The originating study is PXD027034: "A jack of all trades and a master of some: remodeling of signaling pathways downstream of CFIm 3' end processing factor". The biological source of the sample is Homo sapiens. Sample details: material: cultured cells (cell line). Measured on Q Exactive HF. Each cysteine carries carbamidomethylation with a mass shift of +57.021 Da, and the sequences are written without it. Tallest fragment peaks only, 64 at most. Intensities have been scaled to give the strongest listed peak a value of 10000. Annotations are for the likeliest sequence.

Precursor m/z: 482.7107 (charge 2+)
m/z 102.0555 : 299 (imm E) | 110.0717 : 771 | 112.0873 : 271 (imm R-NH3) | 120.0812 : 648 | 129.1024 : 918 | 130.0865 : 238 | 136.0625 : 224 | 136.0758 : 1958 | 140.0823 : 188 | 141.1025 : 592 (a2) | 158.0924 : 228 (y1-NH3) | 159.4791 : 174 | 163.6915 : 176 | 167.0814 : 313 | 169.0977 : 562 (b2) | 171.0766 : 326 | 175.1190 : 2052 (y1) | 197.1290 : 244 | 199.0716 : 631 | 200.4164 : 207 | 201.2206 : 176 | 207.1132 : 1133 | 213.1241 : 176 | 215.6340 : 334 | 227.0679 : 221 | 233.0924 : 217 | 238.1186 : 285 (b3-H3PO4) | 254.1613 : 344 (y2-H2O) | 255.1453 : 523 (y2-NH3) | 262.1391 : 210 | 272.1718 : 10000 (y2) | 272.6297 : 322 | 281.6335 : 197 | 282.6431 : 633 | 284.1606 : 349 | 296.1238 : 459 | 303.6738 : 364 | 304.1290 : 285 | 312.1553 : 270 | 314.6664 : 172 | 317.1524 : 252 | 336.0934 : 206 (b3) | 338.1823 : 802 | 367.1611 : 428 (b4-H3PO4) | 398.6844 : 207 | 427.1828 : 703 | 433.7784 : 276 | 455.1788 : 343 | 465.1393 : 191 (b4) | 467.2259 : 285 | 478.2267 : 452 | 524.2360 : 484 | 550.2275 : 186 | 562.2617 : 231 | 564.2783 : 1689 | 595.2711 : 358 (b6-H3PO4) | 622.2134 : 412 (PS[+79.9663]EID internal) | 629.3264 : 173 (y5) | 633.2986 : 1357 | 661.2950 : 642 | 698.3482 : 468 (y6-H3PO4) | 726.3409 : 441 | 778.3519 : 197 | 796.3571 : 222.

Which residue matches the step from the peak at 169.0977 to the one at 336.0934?
The gap amounts to 166.9957; the matching residue is serine (S) with phosphorylation at residue mass 166.9984.

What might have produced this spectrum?
APS[+79.9663]EIDPR
Estimated confidence: 98%
Competing matches: none close